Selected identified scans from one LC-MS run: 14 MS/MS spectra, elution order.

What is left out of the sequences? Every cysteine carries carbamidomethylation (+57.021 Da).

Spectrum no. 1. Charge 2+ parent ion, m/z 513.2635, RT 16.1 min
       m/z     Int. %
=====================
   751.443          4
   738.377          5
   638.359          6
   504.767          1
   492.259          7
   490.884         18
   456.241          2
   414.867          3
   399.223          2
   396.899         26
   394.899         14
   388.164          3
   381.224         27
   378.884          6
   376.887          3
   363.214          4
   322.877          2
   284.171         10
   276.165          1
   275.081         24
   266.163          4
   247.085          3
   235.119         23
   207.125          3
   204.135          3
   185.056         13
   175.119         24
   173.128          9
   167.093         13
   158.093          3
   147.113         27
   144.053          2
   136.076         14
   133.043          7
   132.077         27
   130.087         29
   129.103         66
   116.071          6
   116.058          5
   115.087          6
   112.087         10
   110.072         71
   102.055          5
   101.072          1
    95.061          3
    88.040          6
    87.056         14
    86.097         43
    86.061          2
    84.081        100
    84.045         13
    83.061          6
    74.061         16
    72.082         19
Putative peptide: NCLKEPHK
ID confidence: secure
Peak labels: imm(E-H2O) 84.045; imm(K-NH3) 84.081; imm(L/I) 86.097; a1 87.056; imm(E) 102.055; imm(H) 110.072; y1-H2O 129.103; y1-NH3 130.087; imm(C(cam)) 133.043; y1 147.113; a2 247.085; y2-H2O 266.163; b2 275.081; y2 284.171; y3-H2O 363.214; y3 381.224; b3 388.164; y7^2+ 456.241; y4-H2O 492.259; y5 638.359; y6 751.443

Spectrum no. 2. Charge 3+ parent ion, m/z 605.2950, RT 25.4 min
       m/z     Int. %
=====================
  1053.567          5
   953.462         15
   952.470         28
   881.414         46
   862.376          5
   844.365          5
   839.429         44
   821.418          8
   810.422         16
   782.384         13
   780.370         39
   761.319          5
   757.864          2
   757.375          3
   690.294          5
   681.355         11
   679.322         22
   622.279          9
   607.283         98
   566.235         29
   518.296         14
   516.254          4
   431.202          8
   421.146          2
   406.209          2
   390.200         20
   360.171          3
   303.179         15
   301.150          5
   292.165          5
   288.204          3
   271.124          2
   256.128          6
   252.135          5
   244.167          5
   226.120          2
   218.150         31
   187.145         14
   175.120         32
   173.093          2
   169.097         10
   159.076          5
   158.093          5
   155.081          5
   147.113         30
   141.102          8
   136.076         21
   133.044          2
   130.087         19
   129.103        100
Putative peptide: CKANSEATLGTYKGDAK
ID confidence: secure
Peak labels: y1-H2O 129.103; y1-NH3 130.087; a1 133.044; imm(Y) 136.076; y1 147.113; y2 218.150; b2-H2O 271.124; internal KGD 301.150; b3 360.171; y4 390.200; y5 518.296; y6 681.355; b6 690.294; b7 761.319; y8-H2O 821.418; y8 839.429; b8-H2O 844.365; b8 862.376; y10 1053.567

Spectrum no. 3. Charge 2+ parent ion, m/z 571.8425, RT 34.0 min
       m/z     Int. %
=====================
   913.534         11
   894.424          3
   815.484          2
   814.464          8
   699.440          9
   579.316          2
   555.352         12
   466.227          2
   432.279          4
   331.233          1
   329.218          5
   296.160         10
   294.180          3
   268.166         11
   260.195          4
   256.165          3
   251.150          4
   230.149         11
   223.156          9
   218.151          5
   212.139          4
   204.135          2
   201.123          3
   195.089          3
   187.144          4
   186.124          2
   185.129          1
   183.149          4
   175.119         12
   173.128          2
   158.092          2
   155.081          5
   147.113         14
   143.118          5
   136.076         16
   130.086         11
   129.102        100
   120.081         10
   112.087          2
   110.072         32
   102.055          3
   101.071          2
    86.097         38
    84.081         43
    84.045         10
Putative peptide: TKVDGPLTLAK
ID confidence: secure
Peak labels: imm(K-NH3) 84.081; imm(L/I) 86.097; y1-H2O 129.102; y1-NH3 130.086; y1 147.113; y2-NH3 201.123; b2-H2O 212.139; y2 218.151; b2 230.149; internal GPL 268.166; b3 329.218; y3 331.233; y4 432.279; y7 699.440; y8 814.464; y9 913.534

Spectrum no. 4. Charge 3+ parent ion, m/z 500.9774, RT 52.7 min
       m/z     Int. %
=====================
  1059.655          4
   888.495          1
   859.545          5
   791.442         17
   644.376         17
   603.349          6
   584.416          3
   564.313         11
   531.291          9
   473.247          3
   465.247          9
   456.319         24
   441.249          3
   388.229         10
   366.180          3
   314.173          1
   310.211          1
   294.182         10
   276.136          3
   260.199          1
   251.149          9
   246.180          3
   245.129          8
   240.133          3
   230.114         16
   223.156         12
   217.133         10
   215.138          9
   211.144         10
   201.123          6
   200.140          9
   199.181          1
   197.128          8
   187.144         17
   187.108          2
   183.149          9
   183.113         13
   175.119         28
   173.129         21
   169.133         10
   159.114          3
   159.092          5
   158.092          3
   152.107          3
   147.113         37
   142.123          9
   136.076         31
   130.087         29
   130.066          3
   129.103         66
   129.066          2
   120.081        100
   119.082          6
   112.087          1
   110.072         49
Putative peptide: LTQVSLFQKPLVK
ID confidence: secure
Peak labels: imm(F) 120.081; y1-H2O 129.103; y1-NH3 130.087; y1 147.113; a2 187.144; b2-H2O 197.128; b2 215.138; y2 246.180; internal PLV 310.211; y4 456.319; y5 584.416; y7 859.545; y9 1059.655

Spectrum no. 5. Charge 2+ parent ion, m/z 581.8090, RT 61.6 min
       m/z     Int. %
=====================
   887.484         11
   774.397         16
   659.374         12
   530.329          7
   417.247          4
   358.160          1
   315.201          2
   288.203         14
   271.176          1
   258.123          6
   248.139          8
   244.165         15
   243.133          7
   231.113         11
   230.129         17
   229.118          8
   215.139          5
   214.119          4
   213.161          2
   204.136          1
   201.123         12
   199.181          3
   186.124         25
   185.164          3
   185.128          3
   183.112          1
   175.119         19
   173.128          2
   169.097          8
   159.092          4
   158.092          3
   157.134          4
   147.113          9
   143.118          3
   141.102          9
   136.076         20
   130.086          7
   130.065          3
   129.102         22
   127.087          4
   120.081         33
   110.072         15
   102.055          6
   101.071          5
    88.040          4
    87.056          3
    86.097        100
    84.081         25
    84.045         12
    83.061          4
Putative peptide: QFLDEIEIR
ID confidence: secure
Peak labels: imm(E-H2O) 84.045; imm(L/I) 86.097; imm(D) 88.040; a1 101.071; imm(E) 102.055; imm(F) 120.081; y1-NH3 158.092; y1 175.119; internal LD-CO 201.123; internal EI-CO 215.139; internal LD 229.118; internal EI 243.133; a2 248.139; b2-H2O 258.123; y2-NH3 271.176; y2 288.203; internal LDE 358.160; y3 417.247; y4 530.329; y5 659.374; y6 774.397; y7 887.484

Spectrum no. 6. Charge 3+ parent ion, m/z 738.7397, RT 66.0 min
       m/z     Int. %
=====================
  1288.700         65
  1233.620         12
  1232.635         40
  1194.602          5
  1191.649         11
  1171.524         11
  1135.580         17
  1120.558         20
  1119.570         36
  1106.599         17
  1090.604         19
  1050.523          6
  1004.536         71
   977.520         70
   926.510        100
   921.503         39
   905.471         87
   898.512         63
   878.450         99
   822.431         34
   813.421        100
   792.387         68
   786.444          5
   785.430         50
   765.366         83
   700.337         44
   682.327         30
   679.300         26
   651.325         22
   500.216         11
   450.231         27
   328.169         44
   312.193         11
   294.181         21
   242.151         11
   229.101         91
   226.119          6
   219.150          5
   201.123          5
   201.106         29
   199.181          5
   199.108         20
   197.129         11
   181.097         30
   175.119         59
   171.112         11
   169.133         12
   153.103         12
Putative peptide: GNRGDVTILPTLVINNAQYR
ID confidence: secure
Peak labels: internal PT-CO 171.112; y1 175.119; internal PT-H2O 181.097; internal PT 199.108; internal VT 201.123; internal LPT-H2O 294.181; internal LPT 312.193; b3 328.169; b5 500.216; y5 651.325; b7-H2O 682.327; b7 700.337; y6 765.366; a8 785.430; b8 813.421; y7 878.450; a9 898.512; b9 926.510; y8 977.520; y9 1090.604; b11-H2O 1106.599; y10 1191.649; y11 1288.700

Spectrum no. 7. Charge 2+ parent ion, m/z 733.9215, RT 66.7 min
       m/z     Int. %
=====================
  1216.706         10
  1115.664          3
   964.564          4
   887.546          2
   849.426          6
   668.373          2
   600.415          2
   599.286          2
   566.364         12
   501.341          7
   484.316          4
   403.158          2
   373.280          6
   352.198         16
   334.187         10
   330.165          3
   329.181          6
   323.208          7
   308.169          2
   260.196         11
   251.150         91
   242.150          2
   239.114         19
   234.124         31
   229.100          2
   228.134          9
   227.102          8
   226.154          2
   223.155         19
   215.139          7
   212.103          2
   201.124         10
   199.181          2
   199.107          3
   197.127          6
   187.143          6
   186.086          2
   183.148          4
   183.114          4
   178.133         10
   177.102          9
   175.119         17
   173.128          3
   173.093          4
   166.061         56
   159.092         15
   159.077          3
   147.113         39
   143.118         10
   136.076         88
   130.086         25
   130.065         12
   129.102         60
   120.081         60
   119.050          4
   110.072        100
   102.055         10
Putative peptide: IHTIDWTVQLLK
ID confidence: secure
Peak labels: imm(H) 110.072; y1-H2O 129.102; y1-NH3 130.086; y1 147.113; imm(W) 159.092; internal TV-CO 173.128; internal TV-H2O 183.114; internal TI-CO 187.143; internal TI-H2O 197.127; internal TV 201.124; internal TI 215.139; a2 223.155; internal VQ 228.134; internal HT 239.114; internal QL 242.150; b2 251.150; y2 260.196; internal TVQ 329.181; internal TID 330.165; b3-H2O 334.187; b3 352.198; y3 373.280; y4-NH3 484.316; y4 501.341; y5 600.415; y11-H2O^2+ 668.373; b7-H2O 849.426; y7 887.546; y9 1115.664; y10 1216.706

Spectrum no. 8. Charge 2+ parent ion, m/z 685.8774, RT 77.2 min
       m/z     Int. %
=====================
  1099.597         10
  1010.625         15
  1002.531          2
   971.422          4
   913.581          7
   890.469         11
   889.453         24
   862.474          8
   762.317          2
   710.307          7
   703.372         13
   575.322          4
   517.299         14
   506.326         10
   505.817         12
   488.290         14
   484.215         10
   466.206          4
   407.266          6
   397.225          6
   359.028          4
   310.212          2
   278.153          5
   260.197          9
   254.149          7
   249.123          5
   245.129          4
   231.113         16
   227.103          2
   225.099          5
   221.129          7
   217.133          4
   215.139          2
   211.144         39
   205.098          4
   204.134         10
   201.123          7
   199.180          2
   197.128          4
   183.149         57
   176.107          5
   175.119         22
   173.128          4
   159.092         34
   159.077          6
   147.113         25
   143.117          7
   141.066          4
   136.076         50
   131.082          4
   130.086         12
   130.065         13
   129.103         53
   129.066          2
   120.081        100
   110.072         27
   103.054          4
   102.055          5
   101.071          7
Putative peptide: GTIPIWWGAELK
ID confidence: secure
Peak labels: imm(E) 102.055; y1-H2O 129.103; y1-NH3 130.086; a2 131.082; b2-H2O 141.066; y1 147.113; b2 159.077; imm(W) 159.092; b3-H2O 254.149; y2 260.197; internal PIW 397.225; y5 517.299; y6 703.372; y7 889.453; y8 1002.531; y9 1099.597

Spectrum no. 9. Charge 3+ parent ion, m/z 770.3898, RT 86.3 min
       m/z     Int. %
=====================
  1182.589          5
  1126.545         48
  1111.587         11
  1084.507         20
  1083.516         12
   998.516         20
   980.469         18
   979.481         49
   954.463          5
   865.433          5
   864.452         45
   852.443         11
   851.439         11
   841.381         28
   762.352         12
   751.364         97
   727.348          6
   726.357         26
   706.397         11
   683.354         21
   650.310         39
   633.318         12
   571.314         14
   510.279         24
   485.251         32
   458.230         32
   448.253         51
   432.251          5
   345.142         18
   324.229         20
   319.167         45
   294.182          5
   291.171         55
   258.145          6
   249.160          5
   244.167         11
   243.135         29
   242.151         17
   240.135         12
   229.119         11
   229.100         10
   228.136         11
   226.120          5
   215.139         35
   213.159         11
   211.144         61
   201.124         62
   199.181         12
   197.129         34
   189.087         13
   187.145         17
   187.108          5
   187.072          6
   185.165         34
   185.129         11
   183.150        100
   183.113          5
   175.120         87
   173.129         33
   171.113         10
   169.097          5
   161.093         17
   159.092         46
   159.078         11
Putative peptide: ISEQIIEELQFDITSDSVSR
ID confidence: secure
Peak labels: a2 173.129; y1 175.120; b2-H2O 183.113; b2 201.124; internal SEQ 345.142; y4 448.253; b4 458.230; b5 571.314; y6 650.310; y7 751.364; y8 864.452; y9 979.481; y10 1126.545

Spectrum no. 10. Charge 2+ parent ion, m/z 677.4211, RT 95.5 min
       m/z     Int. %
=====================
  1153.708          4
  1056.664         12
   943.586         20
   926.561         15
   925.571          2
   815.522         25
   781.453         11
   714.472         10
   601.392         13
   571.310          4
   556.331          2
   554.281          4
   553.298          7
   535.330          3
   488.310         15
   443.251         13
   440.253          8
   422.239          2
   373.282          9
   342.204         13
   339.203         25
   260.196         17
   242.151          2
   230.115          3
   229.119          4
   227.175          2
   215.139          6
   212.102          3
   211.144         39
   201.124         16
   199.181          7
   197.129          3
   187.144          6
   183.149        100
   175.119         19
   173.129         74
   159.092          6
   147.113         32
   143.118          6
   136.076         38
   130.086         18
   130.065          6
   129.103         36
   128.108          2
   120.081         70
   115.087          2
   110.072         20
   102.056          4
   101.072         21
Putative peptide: SLPLQTLIDILK
ID confidence: secure
Peak labels: imm(Q) 101.072; y1-H2O 129.103; y1-NH3 130.086; y1 147.113; a2 173.129; b2 201.124; y2 260.196; internal PLQ 339.203; internal LID 342.204; y3 373.282; internal PLQT 440.253; internal TLID 443.251; y4 488.310; y5 601.392; y6 714.472; y7 815.522; y8-H2O 925.571; y8-NH3 926.561; y8 943.586; y9 1056.664; y10 1153.708

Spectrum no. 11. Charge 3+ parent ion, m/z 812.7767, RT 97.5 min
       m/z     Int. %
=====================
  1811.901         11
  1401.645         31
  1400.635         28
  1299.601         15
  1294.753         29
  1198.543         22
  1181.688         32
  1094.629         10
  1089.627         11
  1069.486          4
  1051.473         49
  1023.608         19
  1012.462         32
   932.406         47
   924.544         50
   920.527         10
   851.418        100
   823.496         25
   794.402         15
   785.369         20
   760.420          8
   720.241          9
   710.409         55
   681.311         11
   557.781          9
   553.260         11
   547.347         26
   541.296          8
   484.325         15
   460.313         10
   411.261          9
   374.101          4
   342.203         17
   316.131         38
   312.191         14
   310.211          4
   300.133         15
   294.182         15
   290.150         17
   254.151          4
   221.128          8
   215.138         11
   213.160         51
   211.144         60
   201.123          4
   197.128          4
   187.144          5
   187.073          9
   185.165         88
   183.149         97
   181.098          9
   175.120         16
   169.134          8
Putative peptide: VIEAQEDM(ox)PILSAVTLYSSLLK
ID confidence: probable
Peak labels: a2 185.165; y3^2+ 187.144; b2 213.160; b3 342.203; internal PILS 411.261; y4 460.313; b5 541.296; y5 547.347; y6 710.409; b7 785.369; y7 823.496; y8 924.544; b8 932.406; y9 1023.608; y11 1181.688; y12 1294.753

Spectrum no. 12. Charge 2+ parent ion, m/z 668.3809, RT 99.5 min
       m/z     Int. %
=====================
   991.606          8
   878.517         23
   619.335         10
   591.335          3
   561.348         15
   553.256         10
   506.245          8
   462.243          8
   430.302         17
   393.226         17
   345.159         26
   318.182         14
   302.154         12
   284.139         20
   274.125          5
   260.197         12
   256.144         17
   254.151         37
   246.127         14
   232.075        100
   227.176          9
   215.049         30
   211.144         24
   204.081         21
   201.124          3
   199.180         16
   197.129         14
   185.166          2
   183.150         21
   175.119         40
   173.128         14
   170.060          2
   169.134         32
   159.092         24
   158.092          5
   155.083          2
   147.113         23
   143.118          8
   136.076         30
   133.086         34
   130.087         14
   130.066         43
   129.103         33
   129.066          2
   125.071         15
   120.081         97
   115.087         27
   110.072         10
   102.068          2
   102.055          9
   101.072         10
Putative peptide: ACLIGFIMGLLK
ID confidence: secure
Peak labels: imm(F) 120.081; y1-H2O 129.103; y1-NH3 130.087; y1 147.113; a2 204.081; b2 232.075; y2 260.197; internal IMG 302.154; internal IGF 318.182; b3 345.159; y4 430.302; y5 561.348; y8 878.517; y9 991.606

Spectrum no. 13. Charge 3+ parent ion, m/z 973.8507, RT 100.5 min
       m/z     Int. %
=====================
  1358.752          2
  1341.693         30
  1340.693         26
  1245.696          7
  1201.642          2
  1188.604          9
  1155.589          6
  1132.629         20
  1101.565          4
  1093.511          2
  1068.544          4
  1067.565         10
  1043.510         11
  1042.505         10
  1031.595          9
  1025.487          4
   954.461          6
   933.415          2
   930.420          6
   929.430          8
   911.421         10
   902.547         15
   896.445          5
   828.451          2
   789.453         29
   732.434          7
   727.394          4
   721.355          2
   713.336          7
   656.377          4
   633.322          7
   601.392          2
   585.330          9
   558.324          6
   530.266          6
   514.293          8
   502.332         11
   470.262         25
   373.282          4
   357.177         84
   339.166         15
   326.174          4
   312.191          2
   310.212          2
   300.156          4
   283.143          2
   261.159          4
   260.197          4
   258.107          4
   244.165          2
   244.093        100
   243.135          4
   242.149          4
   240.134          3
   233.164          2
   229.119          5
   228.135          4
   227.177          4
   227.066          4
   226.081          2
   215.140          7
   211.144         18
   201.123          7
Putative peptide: DQLIYPLTSGQESELLTEIGMVELLK
ID confidence: secure
Peak labels: internal VE-CO 201.123; internal PL 211.144; internal LT 215.140; b2-H2O 226.081; b2-NH3 227.066; internal LI 227.177; internal VE 229.119; internal QL 242.149; internal EL 243.135; b2 244.093; internal QE 258.107; y2 260.197; internal EIG 300.156; internal PLT 312.191; b3-H2O 339.166; b3 357.177; y3 373.282; b4 470.262; y5 601.392; b5 633.322; y6 732.434; y7 789.453; y8 902.547; y9 1031.595; y10 1132.629

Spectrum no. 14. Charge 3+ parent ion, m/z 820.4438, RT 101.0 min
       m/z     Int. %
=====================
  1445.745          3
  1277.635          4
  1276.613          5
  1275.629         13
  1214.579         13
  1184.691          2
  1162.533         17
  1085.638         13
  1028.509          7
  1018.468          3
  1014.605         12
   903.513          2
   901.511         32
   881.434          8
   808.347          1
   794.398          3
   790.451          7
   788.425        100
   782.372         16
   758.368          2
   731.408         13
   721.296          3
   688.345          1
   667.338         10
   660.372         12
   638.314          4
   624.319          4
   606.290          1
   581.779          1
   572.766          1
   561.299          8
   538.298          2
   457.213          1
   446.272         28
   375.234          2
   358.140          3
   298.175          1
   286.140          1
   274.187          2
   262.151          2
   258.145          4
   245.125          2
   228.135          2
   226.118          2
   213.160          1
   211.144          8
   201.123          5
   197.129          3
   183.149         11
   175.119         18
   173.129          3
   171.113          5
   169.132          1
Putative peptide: DKSFGADSPISGLVALLGAVDALSR
ID confidence: secure
Peak labels: internal GL 171.113; internal IS-CO 173.129; y1 175.119; internal PI-CO 183.149; internal IS 201.123; internal PI 211.144; internal LV 213.160; b2-H2O 226.118; internal GAV 228.135; y2-NH3 245.125; internal ISG 258.145; y2 262.151; internal AVD 286.140; internal SPI 298.175; y3 375.234; y4 446.272; y5 561.299; b12-H2O^2+ 572.766; b12^2+ 581.779; b6 606.290; b13^2+ 638.314; y6 660.372; y7 731.408; y8 788.425; b8 808.347; y9 901.511; y10 1014.605; b10 1018.468; y11 1085.638; b12 1162.533; y12 1184.691; b13 1275.629; b15 1445.745

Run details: Organism: Arabidopsis thaliana. Experimental condition: strain: Col-0; material: roots; treatment: naphthyl acetic acid; dose: 5 µM; time: 3 days after treatment (17 days growth); medium: 0.3x Murashige and Skoog, 1% sucrose, liquid; extract: anti-GFP co-immunoprecipitation of crosslinked microsomes. The protease here was trypsin. Instrument: Q Exactive.